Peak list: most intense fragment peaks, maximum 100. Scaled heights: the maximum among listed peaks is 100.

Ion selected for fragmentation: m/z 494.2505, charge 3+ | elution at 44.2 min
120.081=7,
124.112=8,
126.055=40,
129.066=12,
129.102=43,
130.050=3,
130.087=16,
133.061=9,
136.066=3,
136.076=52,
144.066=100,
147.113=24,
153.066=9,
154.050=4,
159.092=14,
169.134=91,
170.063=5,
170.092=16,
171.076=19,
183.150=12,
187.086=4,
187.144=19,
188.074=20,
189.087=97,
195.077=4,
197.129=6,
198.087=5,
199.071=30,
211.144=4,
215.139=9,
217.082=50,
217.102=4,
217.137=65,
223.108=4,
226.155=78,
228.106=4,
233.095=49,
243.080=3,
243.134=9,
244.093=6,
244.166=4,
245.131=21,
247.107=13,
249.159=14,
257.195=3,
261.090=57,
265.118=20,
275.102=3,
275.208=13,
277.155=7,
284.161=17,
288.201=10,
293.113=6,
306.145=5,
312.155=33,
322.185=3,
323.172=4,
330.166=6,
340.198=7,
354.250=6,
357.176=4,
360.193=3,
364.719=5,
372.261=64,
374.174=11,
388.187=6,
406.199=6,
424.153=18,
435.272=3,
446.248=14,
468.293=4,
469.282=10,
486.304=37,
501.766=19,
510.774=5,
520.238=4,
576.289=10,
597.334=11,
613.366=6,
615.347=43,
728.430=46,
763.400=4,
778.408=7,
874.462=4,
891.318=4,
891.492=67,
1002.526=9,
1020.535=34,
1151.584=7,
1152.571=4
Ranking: {"DTLMEYLENPKK": "99%"}
Modifications: none
Formula: C65H105N15O22S
Bonds covered: 10 of 11
Source protein: Cytochrome c, somatic (Cycs, P62897)
Taxon: Mus musculus
Order taken from the database: D1-T2
Fragment assignments:
  129.102 y1-18
  130.087 y1-17
  136.076 Imm-Y
  147.113 y1
  187.144 TL-28 internal
  189.087 a2
  197.129 TL-18 internal
  199.071 b2-18
  215.139 TL internal
  217.082 b2
  217.137 LM-28 internal
  226.155 PK internal
  233.095 ME-28 internal
  243.080 ME-18 internal
  243.134 LE internal
  244.093 EN internal
  245.131 LM internal
  249.159 YL-28 internal
  257.195 y2-18
  261.090 ME internal
  265.118 EY-28 internal
  275.102 EY-18 internal
  275.208 y2
  277.155 YL internal
  293.113 EY internal
  312.155 b3-18
  330.166 b3
  340.198 NPK internal
  354.250 y3-18
  357.176 LEN internal
  364.719 y6^2
  372.261 y3
  374.174 LME internal
  388.187 EYL-18 internal
  406.199 EYL internal
  424.153 MEY internal
  446.248 y7^2
  468.293 y4-18
  486.304 y4
  501.766 y8-18^2
  510.774 y8^2
  520.238 YLEN internal
  576.289 y9^2
  597.334 y5-18
  615.347 y5
  728.430 y6
  874.462 y7-17
  891.492 y7
  1002.526 y8-18
  1020.535 y8
  1151.584 y9

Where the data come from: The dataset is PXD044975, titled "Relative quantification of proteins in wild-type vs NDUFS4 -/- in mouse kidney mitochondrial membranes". The biological material was derived from Mus musculus. Sample details: material: kidney mitochondrial membranes; genotype: wild type; health: healthy; time: age 4-5 weeks. The proteins had been digested by trypsin. MS instrument: Q Exactive HF | fragmentation: HCD.